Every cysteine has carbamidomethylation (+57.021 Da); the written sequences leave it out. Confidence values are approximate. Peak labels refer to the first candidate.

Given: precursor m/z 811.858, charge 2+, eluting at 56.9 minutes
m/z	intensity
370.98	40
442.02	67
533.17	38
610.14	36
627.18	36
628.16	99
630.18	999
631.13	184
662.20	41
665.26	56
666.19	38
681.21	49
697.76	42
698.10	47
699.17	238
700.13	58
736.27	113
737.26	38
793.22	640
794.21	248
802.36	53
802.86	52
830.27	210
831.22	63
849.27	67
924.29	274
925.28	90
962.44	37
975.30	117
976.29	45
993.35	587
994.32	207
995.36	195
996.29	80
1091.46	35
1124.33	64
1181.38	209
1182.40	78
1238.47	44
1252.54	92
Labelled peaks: 370.98: b4, 442.02: b5, 533.17: y5, 610.14: b7-H2O, 628.16: b7, 630.18: y6, 631.13: y6 13C, 662.20: y13++, 681.21: b8-H2O, 697.76: y14++, 699.17: b8, 700.13: b8 13C, 793.22: y7, 794.21: y7 13C, 802.36: a9, 802.86: precursor-H2O++, 830.27: b9, 831.22: b9 13C, 924.29: y8, 925.28: y8 13C, 975.30: b10-H2O, 976.29: b10-H2O 13C, 993.35: b10, 994.32: b10 13C, 995.36: y9, 996.29: y9 13C, 1124.33: y10, 1181.38: y11, 1182.40: y11 13C, 1252.54: y12
Peptide call: DLAAAGEAMYPGGDER (confident)
Mods: none; Chemical formula: C67H103N19O26S; Calculated monoisotopic mass: 1621.7042 Da; Share of listed intensity explained: 91%; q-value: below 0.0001; Precursor neutral mass: 1621.701 Da; Order taken from the database: D1-L2, G12-R16

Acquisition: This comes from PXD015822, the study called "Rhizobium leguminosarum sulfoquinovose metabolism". Sample from Rhizobium cf. leguminosarum. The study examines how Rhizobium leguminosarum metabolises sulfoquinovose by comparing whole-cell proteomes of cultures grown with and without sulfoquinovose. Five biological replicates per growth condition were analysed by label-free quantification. Sample conditions: material: whole cell lysate; treatment: sulfoquinovose. Digestion enzyme: trypsin. Precursors were fragmented using CID; instrument: LTQ Orbitrap Elite. Low-resolution MS/MS; allow 0.5 m/z on fragment masses.